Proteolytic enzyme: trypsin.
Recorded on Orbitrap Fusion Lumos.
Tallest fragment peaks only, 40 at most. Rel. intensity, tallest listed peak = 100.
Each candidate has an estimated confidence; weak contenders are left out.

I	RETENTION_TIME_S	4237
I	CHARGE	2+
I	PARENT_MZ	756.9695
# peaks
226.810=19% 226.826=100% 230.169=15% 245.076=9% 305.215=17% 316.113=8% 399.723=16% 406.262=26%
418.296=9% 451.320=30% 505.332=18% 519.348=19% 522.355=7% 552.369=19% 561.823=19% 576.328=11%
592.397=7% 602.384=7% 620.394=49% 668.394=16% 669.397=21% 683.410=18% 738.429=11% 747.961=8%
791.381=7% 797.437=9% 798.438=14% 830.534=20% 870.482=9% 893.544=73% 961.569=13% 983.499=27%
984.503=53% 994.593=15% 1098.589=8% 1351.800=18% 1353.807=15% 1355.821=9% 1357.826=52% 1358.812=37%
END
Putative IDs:
1) (+304.21)-TLTPLMTK(+304.21) - 0.99
Modifications: a TMTpro tag on the N-terminus and a TMTpro tag on K8; Error: +0.1 ppm; Backbone bonds with an ion: 6 of 7; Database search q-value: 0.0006; Order not shown by the fragments: P4-L5
Fragment ions:
ion	m/z
y5	893.544
b3	620.394
y1	451.320
b1	406.262
b5	830.534
y2	552.369
b2	519.348
y3	683.410
whole tag	305.215
y6	994.593
b6	961.569
precursor-H2O^2+	747.961
a3	592.397
b3-H2O	602.384